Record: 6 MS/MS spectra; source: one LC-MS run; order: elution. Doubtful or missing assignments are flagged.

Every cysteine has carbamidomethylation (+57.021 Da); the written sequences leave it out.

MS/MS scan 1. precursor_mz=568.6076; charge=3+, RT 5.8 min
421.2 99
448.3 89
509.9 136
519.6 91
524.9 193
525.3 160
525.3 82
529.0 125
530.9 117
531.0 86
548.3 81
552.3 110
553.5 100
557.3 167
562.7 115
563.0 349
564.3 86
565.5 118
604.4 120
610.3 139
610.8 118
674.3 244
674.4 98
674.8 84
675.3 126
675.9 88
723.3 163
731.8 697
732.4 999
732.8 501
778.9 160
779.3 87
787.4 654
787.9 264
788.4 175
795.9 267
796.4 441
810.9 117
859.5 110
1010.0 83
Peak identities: no assignments
Proposed peptide: no confident match

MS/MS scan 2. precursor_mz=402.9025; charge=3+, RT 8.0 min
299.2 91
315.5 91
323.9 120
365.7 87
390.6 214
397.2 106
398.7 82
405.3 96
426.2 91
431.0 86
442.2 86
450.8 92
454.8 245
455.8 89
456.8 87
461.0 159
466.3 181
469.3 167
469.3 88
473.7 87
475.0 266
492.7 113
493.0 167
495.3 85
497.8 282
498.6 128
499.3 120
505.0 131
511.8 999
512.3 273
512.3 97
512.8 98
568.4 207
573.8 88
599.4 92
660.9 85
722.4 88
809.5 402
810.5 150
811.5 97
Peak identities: 466.3 is y3 | 722.4 is y5 | 809.5 is y6 | 405.3 is y6^2 | 454.8 is y7^2 | 511.8 is y8^2 | 568.4 is y9^2 | 299.2 is b3 | 810.5 is y6 iso1
Proposed peptide: AINVSQKRKY
Confidence: 99%

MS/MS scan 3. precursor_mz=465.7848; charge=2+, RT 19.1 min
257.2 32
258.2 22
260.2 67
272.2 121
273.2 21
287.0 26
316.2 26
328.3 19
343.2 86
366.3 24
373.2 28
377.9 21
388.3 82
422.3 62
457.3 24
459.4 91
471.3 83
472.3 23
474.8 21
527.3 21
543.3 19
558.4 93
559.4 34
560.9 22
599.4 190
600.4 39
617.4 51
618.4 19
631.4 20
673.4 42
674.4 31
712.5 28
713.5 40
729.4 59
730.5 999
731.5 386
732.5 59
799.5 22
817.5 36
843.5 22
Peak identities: 260.2 is y2 | 388.3 is y3 | 459.4 is y4 | 558.4 is y5 | 673.4 is y6 | 730.5 is y7 | 843.5 is y8 | 422.3 is y8^2 | 258.2 is b3 | 373.2 is b4 | 472.3 is b5 | 543.3 is b6 | 799.5 is b8 | 712.5 is y7-H2O | 713.5 is y7-NH3 | 559.4 is y5 iso1 | 731.5 is y7 iso1
Proposed peptide: SIGDVAKKL
Confidence: 99%

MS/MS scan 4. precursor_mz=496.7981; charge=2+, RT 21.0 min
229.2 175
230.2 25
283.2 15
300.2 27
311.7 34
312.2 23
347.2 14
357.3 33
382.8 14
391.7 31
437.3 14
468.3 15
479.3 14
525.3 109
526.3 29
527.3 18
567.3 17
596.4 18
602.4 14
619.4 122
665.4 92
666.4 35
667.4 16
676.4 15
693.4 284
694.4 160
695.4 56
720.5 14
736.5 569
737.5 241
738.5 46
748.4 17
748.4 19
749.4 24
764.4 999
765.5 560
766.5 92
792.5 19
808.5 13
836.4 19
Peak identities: 229.2 is y2 | 300.2 is y3 | 357.3 is b3 | 525.3 is b5 | 311.7 is b6^2 | 693.4 is b7 | 764.4 is b8 | 665.4 is a7 | 736.5 is a8 | 526.3 is b5 iso1 | 694.4 is b7 iso1 | 765.5 is b8 iso1
Proposed peptide: SLRPAPAAPL
Confidence: 95%

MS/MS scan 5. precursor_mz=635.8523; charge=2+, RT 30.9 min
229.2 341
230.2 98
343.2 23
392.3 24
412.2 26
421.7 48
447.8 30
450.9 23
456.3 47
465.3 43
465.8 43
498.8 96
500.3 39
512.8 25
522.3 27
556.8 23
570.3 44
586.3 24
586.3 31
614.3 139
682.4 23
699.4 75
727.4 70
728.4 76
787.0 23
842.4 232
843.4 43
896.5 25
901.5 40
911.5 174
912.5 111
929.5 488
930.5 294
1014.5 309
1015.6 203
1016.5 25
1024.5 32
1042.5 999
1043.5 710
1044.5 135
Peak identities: no assignments
Proposed peptide: no peptide assigned

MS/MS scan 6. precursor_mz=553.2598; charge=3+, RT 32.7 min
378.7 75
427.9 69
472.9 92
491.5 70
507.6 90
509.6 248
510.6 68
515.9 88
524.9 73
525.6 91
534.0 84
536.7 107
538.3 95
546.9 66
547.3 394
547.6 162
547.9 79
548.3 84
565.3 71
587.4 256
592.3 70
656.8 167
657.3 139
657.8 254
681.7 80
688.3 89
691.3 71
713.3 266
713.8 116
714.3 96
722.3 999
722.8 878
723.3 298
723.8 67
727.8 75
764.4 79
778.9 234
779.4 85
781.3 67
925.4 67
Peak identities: no assignments
Proposed peptide: unidentified

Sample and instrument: This one is from Homo sapiens. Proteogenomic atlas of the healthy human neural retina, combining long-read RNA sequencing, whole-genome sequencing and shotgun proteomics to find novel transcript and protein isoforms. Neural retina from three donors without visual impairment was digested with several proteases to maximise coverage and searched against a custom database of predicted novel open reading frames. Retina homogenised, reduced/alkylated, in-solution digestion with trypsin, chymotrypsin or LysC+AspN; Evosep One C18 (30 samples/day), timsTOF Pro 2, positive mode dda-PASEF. The digesting enzyme was chymotrypsin. For these measurements the instrument was timsTOF Pro 2. The fragment scans are low resolution (about ±0.5 m/z).